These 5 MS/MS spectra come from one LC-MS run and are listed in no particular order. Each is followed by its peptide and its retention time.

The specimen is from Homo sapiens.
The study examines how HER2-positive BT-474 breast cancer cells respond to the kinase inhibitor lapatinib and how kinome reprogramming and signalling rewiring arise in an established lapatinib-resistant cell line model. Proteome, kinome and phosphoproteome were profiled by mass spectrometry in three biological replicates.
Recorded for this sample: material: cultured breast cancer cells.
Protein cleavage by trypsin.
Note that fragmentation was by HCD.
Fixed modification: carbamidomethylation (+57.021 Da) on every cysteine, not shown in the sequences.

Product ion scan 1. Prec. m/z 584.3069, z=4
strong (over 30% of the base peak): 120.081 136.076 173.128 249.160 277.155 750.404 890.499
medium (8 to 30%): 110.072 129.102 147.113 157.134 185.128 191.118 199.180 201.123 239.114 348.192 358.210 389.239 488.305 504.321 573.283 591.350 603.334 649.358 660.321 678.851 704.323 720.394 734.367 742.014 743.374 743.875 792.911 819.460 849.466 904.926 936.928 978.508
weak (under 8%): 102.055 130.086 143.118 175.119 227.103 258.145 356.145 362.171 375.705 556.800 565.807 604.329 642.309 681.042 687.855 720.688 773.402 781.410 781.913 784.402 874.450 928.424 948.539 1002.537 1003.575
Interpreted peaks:
- 750.404: y(6)
- 120.081: imm(F)
- 129.102: y(1)-H2O
- 603.334: y(5)
- 743.875: b(13)^2+ isotope
- 743.374: b(13)^2+
- 660.321: b(6)
- 734.367: b(13)-H2O^2+
- 147.113: y(1)
- 849.466: y(7)
- 678.851: b(12)^2+
- 978.508: y(8)
- 488.305: y(4)
- 573.283: b(5)
- 389.239: y(3)
- 358.210: int TKQ
- 792.911: b(14)^2+
- 773.402: b(7)
- 258.145: y(2)-H2O
- 356.145: int PEE
- 874.450: b(8)
- 642.309: b(6)-H2O
- 375.705: y(6)^2+
- 556.800: b(10)-H2O^2+
- 102.055: imm(E)
- 565.807: b(10)^2+
- 362.171: int VFD
- 784.402: b(14)-NH3^2+
- 130.086: y(1)-NH3
- 781.913: y(13)^2+ isotope
- 1002.537: b(9)
- 781.410: y(13)^2+
Match: KLSEDSLTKQPEEVFDVLEK (very strong)
Elution time: 90.3 minutes

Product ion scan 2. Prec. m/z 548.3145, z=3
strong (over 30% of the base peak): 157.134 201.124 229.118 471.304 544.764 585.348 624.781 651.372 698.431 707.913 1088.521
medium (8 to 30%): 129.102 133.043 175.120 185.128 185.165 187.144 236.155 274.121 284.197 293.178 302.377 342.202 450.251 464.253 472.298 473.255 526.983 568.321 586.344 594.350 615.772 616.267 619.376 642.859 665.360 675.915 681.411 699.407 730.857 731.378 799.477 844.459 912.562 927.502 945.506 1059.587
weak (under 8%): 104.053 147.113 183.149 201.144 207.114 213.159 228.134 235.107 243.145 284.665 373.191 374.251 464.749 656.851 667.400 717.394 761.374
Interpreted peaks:
- 201.124: a(2)
- 471.304: y(4)
- 585.348: y(5)
- 229.118: b(2)
- 707.913: y(12)^2+
- 651.372: y(11)^2+
- 698.431: y(6)
- 526.983: precursor-CH4SO^3+
- 236.155: y(4)^2+
- 175.120: y(1)
- 799.477: y(7)
- 699.407: y(12)-NH3^2+
- 619.376: y(11)-CH4SO^2+
- 594.350: y(10)^2+
- 675.915: y(12)-CH4SO^2+
- 473.255: b(8)^2+
- 731.378: b(6)
- 464.253: b(8)-H2O^2+
- 568.321: y(5)-NH3
- 293.178: y(5)^2+
- 945.506: b(8)
- 642.859: y(11)-NH3^2+
- 927.502: b(8)-H2O
- 342.202: b(3)
- 844.459: b(7)
- 912.562: y(8)
- 243.145: int NK
- 284.665: y(5)-NH3^2+
- 104.053: imm(M)
- 374.251: y(3)
- 464.749: b(8)-NH3^2+
- 228.134: int IN
Match: DLINKM[Oxidation]LTINPAKR (very strong)
Elution time: 62.1 minutes

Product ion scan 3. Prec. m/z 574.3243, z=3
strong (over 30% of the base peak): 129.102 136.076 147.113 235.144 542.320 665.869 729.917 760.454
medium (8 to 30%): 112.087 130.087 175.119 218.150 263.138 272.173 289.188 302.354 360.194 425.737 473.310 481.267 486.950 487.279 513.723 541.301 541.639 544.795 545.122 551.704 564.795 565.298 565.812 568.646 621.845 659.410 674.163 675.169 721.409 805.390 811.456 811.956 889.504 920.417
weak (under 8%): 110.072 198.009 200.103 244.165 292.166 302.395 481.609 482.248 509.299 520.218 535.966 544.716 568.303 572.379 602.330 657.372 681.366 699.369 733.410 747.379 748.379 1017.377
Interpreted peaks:
- 129.102: y(1)-H2O
- 729.917: y(14)^2+
- 235.144: a(2)
- 136.076: imm(Y)
- 665.869: y(13)^2+
- 147.113: y(1)
- 760.454: y(8)
- 811.956: y(15)^2+ isotope
- 541.639: y(15)^3+ isotope
- 486.950: y(14)^3+
- 811.456: y(15)^2+
- 473.310: y(5)
- 130.087: y(1)-NH3
- 541.301: y(15)^3+
- 263.138: b(2)
- 481.267: b(8)^2+
- 889.504: y(9)
- 568.646: precursor-NH3^3+
- 659.410: y(7)
- 218.150: y(2)
- 721.409: y(14)-NH3^2+
- 289.188: y(3)
- 621.845: y(12)-NH3^2+
- 292.166: int YK
- 200.103: int AQ
- 572.379: y(6)
- 509.299: y(10)^2+
- 681.366: b(12)^2+
Match: VYKAQNKETSVLAAAK (very strong)
Elution time: 37.8 minutes

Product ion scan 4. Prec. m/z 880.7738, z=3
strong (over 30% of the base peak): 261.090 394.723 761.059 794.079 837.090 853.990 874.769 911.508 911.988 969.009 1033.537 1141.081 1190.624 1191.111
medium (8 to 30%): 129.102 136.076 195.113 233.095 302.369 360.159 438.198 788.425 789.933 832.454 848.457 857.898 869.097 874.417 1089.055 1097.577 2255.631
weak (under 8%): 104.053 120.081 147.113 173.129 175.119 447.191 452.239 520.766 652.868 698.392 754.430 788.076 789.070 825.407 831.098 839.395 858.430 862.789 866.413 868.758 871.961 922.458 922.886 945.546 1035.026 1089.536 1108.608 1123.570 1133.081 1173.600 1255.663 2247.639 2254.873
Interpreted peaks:
- 261.090: b(2)
- 1141.081: y(19)^2+
- 794.079: y(20)^3+
- 761.059: y(19)^3+
- 394.723: y(6)^2+
- 1033.537: y(17)^2+
- 853.990: y(14)^2+
- 874.769: precursor-H2O^3+
- 969.009: y(16)^2+
- 1190.624: y(20)^2+
- 911.508: y(15)^2+
- 837.090: y(21)^3+
- 233.095: a(2)
- 1097.577: y(18)^2+
- 360.159: b(3)
- 788.425: y(6)
- 789.933: y(13)^2+
- 1089.055: y(18)-NH3^2+
- 452.239: y(7)^2+
- 104.053: imm(M)
- 175.119: y(1)
- 754.430: y(12)^2+
- 520.766: y(8)^2+
- 447.191: b(4)
Match: MEVSQEDDKALQLLHDIREQSR (very strong)
Elution time: 86.7 minutes

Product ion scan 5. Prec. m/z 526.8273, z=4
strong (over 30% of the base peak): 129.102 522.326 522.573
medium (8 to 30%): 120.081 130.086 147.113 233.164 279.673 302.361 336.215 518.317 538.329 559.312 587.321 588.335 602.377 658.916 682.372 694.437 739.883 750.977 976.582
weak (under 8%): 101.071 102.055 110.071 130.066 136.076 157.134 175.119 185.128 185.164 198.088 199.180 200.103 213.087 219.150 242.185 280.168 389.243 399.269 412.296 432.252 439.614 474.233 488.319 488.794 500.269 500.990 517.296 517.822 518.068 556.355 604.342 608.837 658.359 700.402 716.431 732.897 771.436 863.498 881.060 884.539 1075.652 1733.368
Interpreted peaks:
- 522.573: precursor-NH3^4+
- 522.326: precursor-H2O^4+
- 129.102: y(1)-H2O
- 120.081: imm(F)
- 694.437: y(12)^2+
- 588.335: y(5)
- 538.329: y(9)^2+
- 602.377: y(10)^2+
- 147.113: y(1)
- 587.321: b(5)-NH3
- 976.582: y(8)
- 750.977: y(13)^2+
- 658.916: y(11)^2+
- 130.086: y(1)-NH3
- 863.498: y(7)
- 488.794: y(8)^2+
- 1075.652: y(9)
- 716.431: y(6)
- 432.252: y(7)^2+
- 517.296: y(4)
- 439.614: y(11)^3+
- 700.402: b(6)-NH3
- 771.436: b(7)-NH3
- 474.233: b(4)-NH3
- 500.990: y(13)^3+
- 389.243: y(3)
- 881.060: y(15)^2+
- 242.185: int LK
- 101.071: a(1)
- 157.134: int LA-CO
- 604.342: b(5)
- 102.055: imm(E)
- 488.319: int KVLF
- 500.269: y(4)-NH3
- 200.103: int AQ
- 198.088: b(2)-H2O
- 130.066: y(2)-NH3^2+
- 185.128: int LA
Match: QSKFILALKVLFKAQLEK (very strong)
Elution time: 119.3 minutes